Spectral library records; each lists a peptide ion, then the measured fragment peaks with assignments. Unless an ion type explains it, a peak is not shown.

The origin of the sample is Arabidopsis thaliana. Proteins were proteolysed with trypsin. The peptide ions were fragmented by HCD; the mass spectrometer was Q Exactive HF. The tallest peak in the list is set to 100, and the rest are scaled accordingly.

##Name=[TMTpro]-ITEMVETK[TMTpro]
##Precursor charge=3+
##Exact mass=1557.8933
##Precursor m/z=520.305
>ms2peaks
mz:102.056 int:33 imm. E
mz:104.053 int:32 imm. M
mz:305.214 int:34 intact tag
mz:390.304 int:7 a1
mz:418.299 int:19 b1
mz:451.320 int:100 y1
mz:501.337 int:6 b2-H2O
mz:552.368 int:23 y2
mz:620.394 int:11 a3
mz:630.379 int:7 b3-H2O
mz:648.389 int:67 b3
mz:663.403 int:7 y3-H2O
mz:681.411 int:14 y3
mz:751.435 int:7 a4
mz:779.429 int:31 b4
//
Confidence: secure

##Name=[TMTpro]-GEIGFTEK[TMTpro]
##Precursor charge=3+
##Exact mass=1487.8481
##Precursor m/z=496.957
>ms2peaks
mz:102.056 int:11 imm. E
mz:120.081 int:100 imm. F
mz:305.215 int:20 intact tag
mz:362.237 int:6 b1
mz:451.320 int:48 y1
mz:463.282 int:5 a2
mz:491.278 int:29 b2
mz:562.353 int:4 y2-H2O
mz:576.367 int:6 a3
mz:580.364 int:16 y2
mz:604.366 int:9 b3
mz:661.384 int:31 b4
mz:663.402 int:4 y3-H2O
mz:681.411 int:7 y3
//
Confidence: secure

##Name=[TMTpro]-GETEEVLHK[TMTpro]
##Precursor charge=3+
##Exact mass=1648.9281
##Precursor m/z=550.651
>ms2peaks
mz:102.055 int:40 imm. E
mz:110.072 int:62 imm. H
mz:213.087 int:6 internal ET-H2O
mz:223.156 int:3 internal LH-CO
mz:231.098 int:3 internal ET
mz:241.083 int:3 internal EE-H2O
mz:251.151 int:6 internal LH
mz:259.091 int:4 internal EE
mz:294.693 int:48 y2++
mz:305.214 int:22 intact tag
mz:351.235 int:6 y3++
mz:362.236 int:5 b1
mz:451.320 int:100 y1
mz:463.283 int:3 a2
mz:491.279 int:16 b2
mz:564.330 int:3 a3
mz:570.370 int:3 y2-H2O
mz:574.316 int:10 b3-H2O
mz:588.379 int:53 y2
mz:592.326 int:45 b3
mz:693.372 int:6 a4
mz:701.462 int:16 y3
mz:721.369 int:44 b4
mz:822.416 int:14 a5
mz:850.411 int:80 b5
mz:921.485 int:7 a6
mz:949.479 int:30 b6
mz:1062.564 int:9 b7
//
Confidence: secure